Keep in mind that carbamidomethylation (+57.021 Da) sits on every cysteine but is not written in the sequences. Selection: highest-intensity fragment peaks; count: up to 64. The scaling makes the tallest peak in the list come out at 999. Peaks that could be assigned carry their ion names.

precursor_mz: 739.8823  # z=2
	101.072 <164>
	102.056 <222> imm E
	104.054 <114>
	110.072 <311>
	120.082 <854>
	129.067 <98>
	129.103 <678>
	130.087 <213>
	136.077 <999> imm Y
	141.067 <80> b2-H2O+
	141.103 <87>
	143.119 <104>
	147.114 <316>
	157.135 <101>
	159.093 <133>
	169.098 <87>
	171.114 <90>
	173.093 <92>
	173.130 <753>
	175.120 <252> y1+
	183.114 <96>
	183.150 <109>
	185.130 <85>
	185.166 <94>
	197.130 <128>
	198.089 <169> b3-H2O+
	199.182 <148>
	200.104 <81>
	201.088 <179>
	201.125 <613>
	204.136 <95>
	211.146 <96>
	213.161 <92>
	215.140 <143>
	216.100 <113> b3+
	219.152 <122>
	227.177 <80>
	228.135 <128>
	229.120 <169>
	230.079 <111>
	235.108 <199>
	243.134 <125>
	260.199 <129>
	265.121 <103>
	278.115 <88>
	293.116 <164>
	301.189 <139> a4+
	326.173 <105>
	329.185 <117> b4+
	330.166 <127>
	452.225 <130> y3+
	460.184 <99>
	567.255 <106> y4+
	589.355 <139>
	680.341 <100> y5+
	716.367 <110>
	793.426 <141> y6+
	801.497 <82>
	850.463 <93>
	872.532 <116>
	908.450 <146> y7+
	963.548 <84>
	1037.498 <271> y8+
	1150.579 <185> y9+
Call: GTGLIEDLLDYNR - almost certain, 99%
Modified residues: none
Molecular formula: C64H103N17O23
Precursor error: +5.9 ppm
Explained intensity: 27%
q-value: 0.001
Protein match: Cytochrome b-c1 complex reductase subunit, mitochondrial (COR1, A0A1D8PP59)
Residues: 417-429
Neutral mass: 1477.750 Da
Cleavage: one end was not made by the enzyme

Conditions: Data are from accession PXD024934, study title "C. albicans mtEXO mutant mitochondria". Species sampled: Candida albicans. Recorded for this sample: material: isolated mitochondria; extract: FASP trypsin digest. The proteins were cleaved with trypsin. Fragmentation: HCD; instrument: LTQ Orbitrap Elite.